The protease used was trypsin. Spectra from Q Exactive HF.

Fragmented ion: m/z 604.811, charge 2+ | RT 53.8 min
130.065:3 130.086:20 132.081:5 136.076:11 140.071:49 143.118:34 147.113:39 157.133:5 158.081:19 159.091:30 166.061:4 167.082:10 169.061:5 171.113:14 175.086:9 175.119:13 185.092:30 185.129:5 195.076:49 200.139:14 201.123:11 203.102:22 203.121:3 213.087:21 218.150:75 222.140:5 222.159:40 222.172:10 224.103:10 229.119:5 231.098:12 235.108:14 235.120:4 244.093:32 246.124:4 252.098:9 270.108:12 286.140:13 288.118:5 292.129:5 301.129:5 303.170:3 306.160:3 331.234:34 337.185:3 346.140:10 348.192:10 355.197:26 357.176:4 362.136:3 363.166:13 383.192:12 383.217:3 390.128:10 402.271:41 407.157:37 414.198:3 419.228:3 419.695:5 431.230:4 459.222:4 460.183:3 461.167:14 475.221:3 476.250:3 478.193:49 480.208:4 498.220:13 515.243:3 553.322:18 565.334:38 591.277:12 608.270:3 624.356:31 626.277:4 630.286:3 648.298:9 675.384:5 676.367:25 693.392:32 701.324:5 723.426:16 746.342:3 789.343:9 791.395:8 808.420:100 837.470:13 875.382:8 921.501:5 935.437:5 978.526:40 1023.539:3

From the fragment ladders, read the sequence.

For precursor m/z 604.811 and charge 2+: neutral mass 1207.607 Da.

We read the y series from the C-terminus, starting from water plus a proton (19.018):
y1 147.113: +128.095 = K
y2 218.150: +71.037 = A
y3 331.234: +113.084 = L/I
y4 402.271: +71.037 = A
y5 565.334: +163.063 = Y
y6 693.392: +128.058 = Q
y7 808.420: +115.028 = D
y8 921.501: +113.081 = L/I
y9 978.526: +57.025 = G
Subtracting the last y ion from MH+: 230.09 = a gap that could be E + T

We read the b series from the N-terminus, starting from a proton (1.007):
b2 231.098: +230.091 = a gap that could be E + T, or M + V
b3 288.118: +57.020 = G

These singly charged ions give only part of the sequence: <230.091>GLDQYALAK. Any L could be I.

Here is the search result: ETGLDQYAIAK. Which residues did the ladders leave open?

ET weighs 230.090, for the gap of 230.091.
Its calculated mass is 1207.608 Da, and the precursor gives 1207.607.

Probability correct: 99%
Fragment annotation: 808.420 -> y7; 218.150 -> y2; 478.193 -> int. DQYA; 402.271 -> y4; 978.526 -> y9; 147.113 -> y1; 565.334 -> y5; 407.157 -> int. DQY; 331.234 -> y3; 143.118 -> int. GL-CO; 693.392 -> y6; 244.093 -> int. DQ; 676.367 -> y6-NH3; 203.102 -> a2; 213.087 -> b2-H2O; 130.086 -> y1-NH3; 200.139 -> y2-H2O; 235.108 -> int. YA; 171.113 -> int. GL; 286.140 -> int. GLD; 498.220 -> b5-H2O; 363.166 -> int. QYA; 270.108 -> b3-H2O; 231.098 -> b2; 383.192 -> b4-H2O; 201.123 -> y2-NH3; 136.076 -> immonium Y; 348.192 -> int. YAI; 789.343 -> b7-H2O; 791.395 -> y7-NH3; 288.118 -> b3; 157.133 -> int. AI-CO; 921.501 -> y8; 229.119 -> int. LD; 292.129 -> int. QY; 185.129 -> int. AI; 357.176 -> int. LDQ; 626.277 -> b6-H2O; 476.250 -> int. QYAI; 419.228 -> int. YAIA; 414.198 -> int. GLDQ